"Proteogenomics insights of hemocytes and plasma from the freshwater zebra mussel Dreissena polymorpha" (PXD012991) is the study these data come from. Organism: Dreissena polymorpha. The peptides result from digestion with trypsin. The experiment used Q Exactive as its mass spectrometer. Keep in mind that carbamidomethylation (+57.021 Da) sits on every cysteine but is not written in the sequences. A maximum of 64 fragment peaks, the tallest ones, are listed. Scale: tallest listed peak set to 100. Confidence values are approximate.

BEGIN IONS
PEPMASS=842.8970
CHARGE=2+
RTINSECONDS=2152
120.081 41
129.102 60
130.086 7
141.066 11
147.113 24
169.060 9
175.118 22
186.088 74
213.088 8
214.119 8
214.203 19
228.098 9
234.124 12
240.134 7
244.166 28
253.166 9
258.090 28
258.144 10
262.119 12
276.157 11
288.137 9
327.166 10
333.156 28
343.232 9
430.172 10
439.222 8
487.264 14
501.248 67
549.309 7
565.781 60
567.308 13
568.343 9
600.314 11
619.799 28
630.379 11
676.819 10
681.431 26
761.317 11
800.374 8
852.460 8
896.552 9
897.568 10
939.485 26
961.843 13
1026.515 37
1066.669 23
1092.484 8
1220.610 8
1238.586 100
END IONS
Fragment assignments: [(120.081, "imm(F)"), (129.102, "y1-18"), (130.086, "y1-17"), (147.113, "y1"), (169.060, "b2-17"), (186.088, "b2"), (213.088, "int(PD)"), (234.124, "int(NF-28)"), (258.144, "y2-18"), (262.119, "int(NF)"), (276.157, "y2"), (333.156, "b3"), (430.172, "b4-17"), (439.222, "y3"), (549.309, "y4-18"), (567.308, "y4"), (619.799, "y11^2+"), (676.819, "y12^2+"), (761.317, "b14-17^2+"), (852.460, "y7"), (939.485, "y8"), (1026.515, "y9"), (1238.586, "y11")]
Hits: {"ANFNPDSSGVEKYEK": 0.99}
PTMs: none
Formula: C73H109N19O27
Mass error: +3.2 ppm
Share of listed intensity explained: 56%
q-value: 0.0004
Organism: Dreissena polymorpha
Measured neutral mass: 1683.779 Da
Residues the ladder does not order: A1-N2, P5-D6, G9-E11